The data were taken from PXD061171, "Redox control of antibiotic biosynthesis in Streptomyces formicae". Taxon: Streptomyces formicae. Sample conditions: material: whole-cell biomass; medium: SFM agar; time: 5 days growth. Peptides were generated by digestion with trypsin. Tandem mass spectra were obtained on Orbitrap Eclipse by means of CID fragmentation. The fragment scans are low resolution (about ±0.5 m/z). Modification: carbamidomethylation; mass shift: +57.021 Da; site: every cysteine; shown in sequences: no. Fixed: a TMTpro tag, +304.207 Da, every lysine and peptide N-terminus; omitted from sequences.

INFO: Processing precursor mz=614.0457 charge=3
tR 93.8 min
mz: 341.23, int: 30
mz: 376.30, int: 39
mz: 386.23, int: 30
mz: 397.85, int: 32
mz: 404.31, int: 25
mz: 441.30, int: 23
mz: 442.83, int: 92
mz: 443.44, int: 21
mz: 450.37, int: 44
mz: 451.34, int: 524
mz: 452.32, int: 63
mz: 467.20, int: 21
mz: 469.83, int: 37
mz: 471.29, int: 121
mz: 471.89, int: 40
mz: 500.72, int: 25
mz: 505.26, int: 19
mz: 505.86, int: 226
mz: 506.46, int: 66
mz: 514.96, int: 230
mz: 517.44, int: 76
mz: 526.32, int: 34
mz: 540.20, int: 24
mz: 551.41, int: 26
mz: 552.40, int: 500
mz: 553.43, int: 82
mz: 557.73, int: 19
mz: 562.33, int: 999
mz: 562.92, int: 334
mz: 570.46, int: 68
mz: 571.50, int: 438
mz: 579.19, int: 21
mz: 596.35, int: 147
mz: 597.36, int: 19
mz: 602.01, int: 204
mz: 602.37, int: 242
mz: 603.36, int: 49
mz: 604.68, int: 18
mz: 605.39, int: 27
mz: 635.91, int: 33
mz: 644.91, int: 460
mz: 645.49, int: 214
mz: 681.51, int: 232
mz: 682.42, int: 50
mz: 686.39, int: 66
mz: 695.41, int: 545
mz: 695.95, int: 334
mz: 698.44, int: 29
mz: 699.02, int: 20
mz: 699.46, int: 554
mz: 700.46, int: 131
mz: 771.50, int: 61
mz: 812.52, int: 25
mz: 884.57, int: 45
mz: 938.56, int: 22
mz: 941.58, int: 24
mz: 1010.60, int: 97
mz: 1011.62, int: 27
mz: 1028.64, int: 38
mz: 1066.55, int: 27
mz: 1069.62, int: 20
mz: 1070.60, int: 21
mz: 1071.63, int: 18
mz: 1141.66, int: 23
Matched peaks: {"b6++": 442.83, "y1+": 451.34, "y1+ M+1": 452.32, "b7++": 471.29, "b8-H2O++": 505.86, "b8++": 514.96, "y2+": 552.40, "y2+ M+1": 553.43, "b10++": 644.91, "y3-H2O+": 681.51, "b11++": 695.41, "y3+": 699.46, "b5+": 771.50, "y4+": 812.52, "b6+": 884.57, "b7+": 941.58, "b8-H2O+": 1010.60, "b8+": 1028.64, "y7+": 1069.62, "b9+": 1141.66}
Hits:
- LNAPALGSLFTK	high
Formula: C73[13C]14H144N16[15N]4O22; Monoisotopic mass: 1839.1115 Da; Error: +2.0 ppm; Backbone bonds with an ion: 7 of 11; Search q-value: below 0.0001; Protein: Decarboxylase (KY5_2967c, A0A291Q925); Protein positions: 226-237; Precursor neutral mass: 1839.115 Da